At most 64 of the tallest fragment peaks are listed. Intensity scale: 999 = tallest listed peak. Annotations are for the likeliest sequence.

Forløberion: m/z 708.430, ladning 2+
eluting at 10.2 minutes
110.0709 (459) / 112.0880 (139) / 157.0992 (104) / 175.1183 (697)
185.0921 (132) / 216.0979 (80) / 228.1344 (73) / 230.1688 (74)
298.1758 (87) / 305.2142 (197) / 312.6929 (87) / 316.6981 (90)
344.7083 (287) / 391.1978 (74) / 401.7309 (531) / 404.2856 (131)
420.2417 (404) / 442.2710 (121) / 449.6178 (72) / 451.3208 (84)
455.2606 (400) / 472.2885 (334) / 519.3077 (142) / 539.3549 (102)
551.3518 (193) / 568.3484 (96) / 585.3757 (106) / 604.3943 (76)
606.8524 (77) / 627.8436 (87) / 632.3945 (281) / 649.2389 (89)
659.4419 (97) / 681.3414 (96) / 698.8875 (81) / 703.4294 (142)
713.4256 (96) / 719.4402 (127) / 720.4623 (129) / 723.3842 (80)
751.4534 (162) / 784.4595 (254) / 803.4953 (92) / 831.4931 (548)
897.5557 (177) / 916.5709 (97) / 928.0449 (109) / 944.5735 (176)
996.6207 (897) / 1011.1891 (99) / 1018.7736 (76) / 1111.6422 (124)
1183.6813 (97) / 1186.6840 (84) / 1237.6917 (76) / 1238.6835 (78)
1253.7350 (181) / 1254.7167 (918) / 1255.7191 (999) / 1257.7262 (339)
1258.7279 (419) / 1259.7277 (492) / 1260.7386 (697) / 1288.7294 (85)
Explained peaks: 175.12 y1 +R | 472.29 y4 +PSL | 585.38 y5 +L | 713.43 y6 +Q | 784.46 y7 +A | 897.56 y8 +L | 996.62 y9 +V | 420.24 b1 +[TMTpro]-D | 519.31 b2 +V | 632.39 b3 +L | 703.43 b4 +A | 831.49 b5 +Q | 944.57 b6 +L | 455.26 y4-NH3 | 568.35 y5-NH3 | 1111.64 b8-NH3 | 604.39 a3 | 803.50 a5 | 298.18 internal LPS | 112.09 imm R-NH3 | 305.21 tag ion
Ranking:
#1 [TMTpro]-DVLAQLPSLR - almost certain
Monoisotopic mass: 1414.8469 Da | Matched intensity: 39% | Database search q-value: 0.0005 | Protein match: Trophoblast glycoprotein (TPBG, Q13641) | Location: 228-237 | Taxon: Homo sapiens | Precursor neutral mass: 1414.845 Da

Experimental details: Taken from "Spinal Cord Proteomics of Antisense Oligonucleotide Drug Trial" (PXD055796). The specimen is from Homo sapiens. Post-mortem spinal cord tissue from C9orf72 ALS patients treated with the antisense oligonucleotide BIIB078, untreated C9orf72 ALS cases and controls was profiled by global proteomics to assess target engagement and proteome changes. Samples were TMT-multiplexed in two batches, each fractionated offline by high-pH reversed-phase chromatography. The sample: run type: fraction series; material: spinal cord tissue; extract: high-pH reversed-phase peptide fraction; fraction: 06. The protein sample was treated with trypsin for digestion. The peptide ions were fragmented by HCD; the mass spectrometer was Orbitrap Astral.